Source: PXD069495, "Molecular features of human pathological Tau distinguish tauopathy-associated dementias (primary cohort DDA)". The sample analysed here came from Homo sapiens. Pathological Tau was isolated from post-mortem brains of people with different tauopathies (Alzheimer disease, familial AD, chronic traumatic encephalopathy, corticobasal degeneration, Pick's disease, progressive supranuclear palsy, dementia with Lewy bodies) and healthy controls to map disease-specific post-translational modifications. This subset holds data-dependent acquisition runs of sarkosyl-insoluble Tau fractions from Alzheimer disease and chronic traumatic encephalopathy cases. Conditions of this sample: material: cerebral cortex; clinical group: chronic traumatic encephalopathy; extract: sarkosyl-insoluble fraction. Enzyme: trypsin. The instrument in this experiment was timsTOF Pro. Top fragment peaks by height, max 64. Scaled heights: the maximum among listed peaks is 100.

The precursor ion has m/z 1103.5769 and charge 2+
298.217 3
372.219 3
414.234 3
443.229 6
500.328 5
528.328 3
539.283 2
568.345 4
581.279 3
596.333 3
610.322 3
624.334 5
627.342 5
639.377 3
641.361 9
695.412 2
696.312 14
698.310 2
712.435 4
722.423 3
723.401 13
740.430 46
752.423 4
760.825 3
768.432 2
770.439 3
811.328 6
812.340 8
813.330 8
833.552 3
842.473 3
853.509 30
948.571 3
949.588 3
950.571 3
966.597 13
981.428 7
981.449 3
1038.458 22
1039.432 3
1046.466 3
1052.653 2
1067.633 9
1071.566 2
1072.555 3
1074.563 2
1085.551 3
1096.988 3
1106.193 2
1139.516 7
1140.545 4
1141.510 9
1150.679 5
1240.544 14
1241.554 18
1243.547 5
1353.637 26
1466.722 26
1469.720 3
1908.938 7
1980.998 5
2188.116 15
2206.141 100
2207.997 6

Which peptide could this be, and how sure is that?
ILATGANVILTTGGIDDM(ox)C(pam)LK
Posterior probability: 99%

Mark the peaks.
| m/z | ion |
|---|---|
| 298.22 | b3 |
| 581.28 | y4 |
| 624.33 | b7-17 |
| 641.36 | b7 |
| 696.31 | y5 |
| 712.44 | a8 |
| 722.42 | b8-18 |
| 723.40 | b8-17 |
| 740.43 | b8 |
| 811.33 | y6 |
| 853.51 | b9 |
| 948.57 | b10-18 |
| 949.59 | b10-17 |
| 966.60 | b10 |
| 981.43 | y8 |
| 1038.46 | y9 |
| 1067.63 | b11 |
| 1139.52 | y10 |
| 1150.68 | b12-18 |
| 1240.54 | y11 |
| 1241.55 | y11 M+1 |
| 1353.64 | y12 |
| 1466.72 | y13 |
| 1908.94 | y18 |
| 2206.14 | prec |

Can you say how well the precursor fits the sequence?
Theory gives m/z 1103.5765; the error is then +0.3 ppm.

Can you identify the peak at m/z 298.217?
The ion b3 gives the peak at m/z 298.217; it corresponds to the first 3 residues (ILA), charge 1+.

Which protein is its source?
T-complex protein 1 subunit alpha (TCP1, P17987), residues 278 to 298.

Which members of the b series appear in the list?
b3, b7, b8, b9, b10 and b11.